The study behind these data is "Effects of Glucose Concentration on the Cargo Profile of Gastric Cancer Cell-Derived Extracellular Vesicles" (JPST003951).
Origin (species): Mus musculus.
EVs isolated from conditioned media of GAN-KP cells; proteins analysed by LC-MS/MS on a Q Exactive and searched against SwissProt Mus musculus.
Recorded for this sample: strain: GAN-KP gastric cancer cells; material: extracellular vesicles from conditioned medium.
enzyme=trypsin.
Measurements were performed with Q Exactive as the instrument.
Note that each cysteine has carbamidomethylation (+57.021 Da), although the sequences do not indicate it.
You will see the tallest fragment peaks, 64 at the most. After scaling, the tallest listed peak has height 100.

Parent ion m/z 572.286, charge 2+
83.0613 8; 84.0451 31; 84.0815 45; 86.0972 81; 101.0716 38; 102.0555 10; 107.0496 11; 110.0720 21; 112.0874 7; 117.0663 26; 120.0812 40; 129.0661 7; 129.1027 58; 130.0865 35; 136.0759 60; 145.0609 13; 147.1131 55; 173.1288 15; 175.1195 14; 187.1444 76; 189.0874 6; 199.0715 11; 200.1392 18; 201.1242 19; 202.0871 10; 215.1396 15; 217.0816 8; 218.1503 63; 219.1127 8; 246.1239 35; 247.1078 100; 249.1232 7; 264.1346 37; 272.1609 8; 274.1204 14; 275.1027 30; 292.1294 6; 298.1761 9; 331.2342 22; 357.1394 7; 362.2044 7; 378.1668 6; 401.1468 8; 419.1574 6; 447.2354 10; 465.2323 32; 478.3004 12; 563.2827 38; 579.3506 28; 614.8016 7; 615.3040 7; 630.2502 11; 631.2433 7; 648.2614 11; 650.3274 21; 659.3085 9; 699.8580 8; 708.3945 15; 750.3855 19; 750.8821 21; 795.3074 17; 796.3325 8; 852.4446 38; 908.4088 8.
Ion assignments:
84.0451: immonium E-H2O
84.0815: immonium K-NH3
86.0972: immonium L/I
101.0716: a_1
102.0555: immonium E
117.0663: int GS-CO
120.0812: immonium F
129.1027: y_1-H2O
130.0865: y_1-NH3
136.0759: immonium Y
145.0609: int GS
147.1131: y_1
189.0874: int SE-CO
199.0715: int SE-H2O
200.1392: y_2-H2O
201.1242: y_2-NH3
217.0816: int SE
218.1503: y_2
249.1232: int TF
264.1346: a_2
274.1204: b_2-H2O
275.1027: b_2-NH3
292.1294: b_2
331.2342: y_3
378.1668: int ETF
419.1574: b_4-NH3
478.3004: y_4
563.2827: precursor-H2O++
579.3506: y_5
648.2614: b_6-H2O
708.3945: y_6
852.4446: y_8
908.4088: b_8-H2O
What it could be:
#1 QYGSETFLAK	0.99
Modifications: none | Molecular formula: C52H78N12O17 | Calculated monoisotopic mass: 1142.5608 Da | Share of listed intensity explained: 62% | Backbone bonds with an ion: 7 of 9 | Neutral mass: 1142.557 Da